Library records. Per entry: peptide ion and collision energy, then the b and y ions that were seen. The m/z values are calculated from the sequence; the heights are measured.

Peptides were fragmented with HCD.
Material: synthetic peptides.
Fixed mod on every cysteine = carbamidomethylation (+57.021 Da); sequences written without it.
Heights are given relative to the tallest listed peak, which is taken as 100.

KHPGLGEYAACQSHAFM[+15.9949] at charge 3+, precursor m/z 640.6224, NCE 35
166.053/100(y1) 266.161/37(b2) 267.163/5(b5^2) 295.674/1(b6^2) 313.122/22(y2)
360.195/13(b7^2) 363.214/2(b3) 368.658/1(y6^2) 384.159/8(y3) 420.235/4(b4)
441.727/21(b8^2) 448.673/9(y7^2) 477.246/22(b9^2) 484.192/2(y8^2) 512.764/9(b10^2)
521.218/17(y4) 533.319/7(b5) 590.341/6(b6) 592.779/2(b11^2) 608.250/23(y5)
719.383/30(b7) 736.308/11(y6) 768.854/2(b14^2) 804.373/3(b15^2) 827.853/1(y15^2)
882.447/16(b8) 896.339/18(y7) 953.484/13(b9) 967.376/17(y8) 1024.521/7(b10)
1038.413/7(y9) 1184.552/1(b11) 1201.476/1(y10)

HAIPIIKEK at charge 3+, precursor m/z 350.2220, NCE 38
147.113/11(y1) 209.103/82(b2) 276.155/22(y2) 322.187/100(b3) 364.239/1(y6^2)
404.250/18(y3) 419.240/8(b4) 517.334/8(y4) 532.324/2(b5) 630.419/1(y5)
727.471/1(y6)

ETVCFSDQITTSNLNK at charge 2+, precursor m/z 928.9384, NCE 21
147.113/8(y1) 231.098/7(b2) 261.156/26(y2) 330.166/9(b3) 374.240/13(y3)
488.283/21(y4) 490.197/17(b4) 575.315/35(y5) 637.265/12(b5) 676.362/41(y6)
684.344/3(y12^2) 724.297/5(b6) 764.359/74(y13^2) 777.410/100(y7) 813.893/49(y14^2)
839.324/9(b7) 864.417/4(y15^2) 890.494/34(y8) 967.383/12(b8) 1018.553/21(y9)
1080.467/27(b9) 1133.580/33(y10) 1181.514/11(b10) 1220.612/90(y11) 1282.562/5(b11)
1367.680/56(y12) 1369.594/3(b12) 1483.637/2(b13) 1527.711/44(y13) 1596.721/8(b14)
1626.779/5(y14) 1710.764/3(b15)

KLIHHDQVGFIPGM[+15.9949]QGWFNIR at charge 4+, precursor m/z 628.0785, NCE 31
175.119/12(y1) 288.203/4(y2) 372.711/3(b6^2) 402.246/17(y3) 436.741/5(b7^2)
486.275/10(b8^2) 492.329/2(b4) 514.785/30(b9^2) 534.258/3(y8^2) 549.314/62(y4)
588.320/100(b10^2) 592.307/4(b16^3) 611.295/19(y10^2) 644.862/79(b11^2) 693.388/3(b12^2)
721.899/29(b13^2) 735.394/38(y5) 744.415/3(b6) 792.415/73(y6) 794.404/4(y20^3)
795.417/8(b14^2) 887.956/4(b16^2) 920.474/37(y7) 971.542/4(b8) 1124.531/3(y9)
1175.632/19(b10) 1288.716/19(b11)

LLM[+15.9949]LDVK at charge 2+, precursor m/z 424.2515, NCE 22
147.113/6(y1) 227.175/28(b2) 246.181/41(y2) 311.167/3(y5^2) 361.208/4(y3)
367.709/14(y6^2) 374.211/11(b3) 474.292/15(y4) 487.295/2(b4) 602.322/15(b5)
621.328/100(y5) 701.390/1(b6) 734.412/36(y6)

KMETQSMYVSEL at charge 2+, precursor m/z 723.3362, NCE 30
132.102/31(y1) 260.143/1(b2) 261.145/19(y2) 348.177/43(y3) 353.165/4(b6^2)
389.185/12(b3) 418.686/7(b7^2) 447.245/9(y4) 490.233/7(b4) 500.217/19(b8^2)
549.752/5(b9^2) 593.268/12(b10^2) 610.308/6(y5) 618.292/15(b5) 705.324/22(b6)
836.364/91(b7) 999.427/100(b8) 1098.496/65(b9) 1185.528/22(b10) 1186.530/8(y10)
1314.570/9(b11)

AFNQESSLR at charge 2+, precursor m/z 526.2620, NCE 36
175.119/39(y1) 219.113/29(b2) 288.203/11(y2) 333.156/7(b3) 375.235/23(y3)
461.214/1(b4) 462.267/100(y4) 591.310/84(y5) 719.368/53(y6) 833.411/100(y7)
980.480/2(y8)

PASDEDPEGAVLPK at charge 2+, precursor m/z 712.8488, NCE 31
147.113/16(y1) 169.097/50(b2) 244.166/100(y2) 256.129/20(b3) 357.250/22(y3)
371.156/22(b4) 405.740/4(y8^2) 456.318/4(y4) 500.199/11(b5) 584.377/6(y6)
615.226/46(b6) 664.322/3(y13^2) 810.472/67(y8) 841.321/4(b8) 898.342/4(b9)
925.499/14(y9) 969.380/14(b10) 1054.542/12(y10) 1068.448/19(b11) 1169.568/11(y11)
1181.532/15(b12) 1256.600/32(y12) 1327.638/17(y13)

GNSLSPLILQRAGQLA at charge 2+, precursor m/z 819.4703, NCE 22
172.072/4(b2) 203.139/9(y2) 259.104/22(b3) 331.198/7(y3) 372.188/18(b4)
388.219/10(y4) 459.220/55(b5) 556.273/2(b6) 590.364/63(y11^2) 615.357/29(y6)
625.864/1(b12^2) 633.880/27(y12^2) 654.375/5(b13^2) 669.357/10(b7) 690.422/7(y13^2)
718.404/53(b14^2) 733.938/10(y14^2) 743.416/32(y7) 774.946/60(b15^2) 782.441/29(b8)
790.960/1(y15^2) 856.500/64(y8) 895.525/11(b9) 969.584/17(y9) 1023.583/6(b10)
1082.668/4(y10) 1179.721/100(y11) 1250.722/9(b12) 1266.753/33(y12) 1307.743/4(b13)
1379.837/2(y13) 1435.802/3(b14) 1466.869/1(y14)

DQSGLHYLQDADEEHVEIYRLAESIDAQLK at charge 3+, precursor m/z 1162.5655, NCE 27
147.113/19(y1) 244.093/14(b2) 260.197/33(y2) 388.146/10(b4) 388.255/16(y3)
459.293/100(y4) 501.230/19(b5) 574.320/22(y5) 638.289/80(b6) 760.428/14(y13^2)
774.436/24(y7) 801.339/66(b14^2) 801.353/66(b7) 869.869/18(b15^2) 874.483/11(y15^2)
914.437/38(b8) 919.403/15(b16^2) 943.013/24(y16^2) 974.515/10(y9) 983.924/10(b17^2)
1007.534/19(y17^2) 1040.466/8(b18^2) 1042.495/21(b9) 1072.055/40(y18^2) 1129.569/13(y19^2)
1165.087/68(y20^2) 1200.049/9(b20^2) 1222.601/26(y21^2) 1286.630/27(y22^2) 1343.172/60(y23^2)
1493.233/38(y25^2) 1514.202/50(b26^2) 1549.775/10(y26^2) 1613.750/17(b28^2)

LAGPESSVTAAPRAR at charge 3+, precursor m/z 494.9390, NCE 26
175.119/1(y1) 185.128/13(b2) 242.150/4(b3) 321.196/1(y6^2) 371.720/2(y7^2)
421.254/3(y8^2) 464.770/10(y9^2) 508.286/24(y10^2) 572.807/18(y11^2) 621.333/21(y12^2)
649.844/100(y13^2) 685.363/48(y14^2) 742.432/1(y7)

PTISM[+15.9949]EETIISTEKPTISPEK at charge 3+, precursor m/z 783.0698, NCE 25
147.113/15(y1) 199.108/54(b2) 312.192/18(b3) 373.208/38(y3) 399.224/12(b4)
450.263/9(y8^2) 460.240/19(y4) 546.259/3(b5) 565.309/3(y10^2) 608.825/14(y11^2)
665.367/13(y12^2) 675.302/4(b6) 771.425/71(y7) 772.432/22(y14^2) 804.344/9(b7)
836.954/8(y15^2) 899.520/15(y8) 901.475/22(y16^2) 905.392/14(b8) 974.993/14(y17^2)
1018.509/100(y18^2) 1028.562/9(y9) 1075.051/50(y19^2) 1125.575/23(y20^2) 1129.610/8(y10)
1131.560/15(b10) 1216.642/23(y11) 1329.726/10(y12)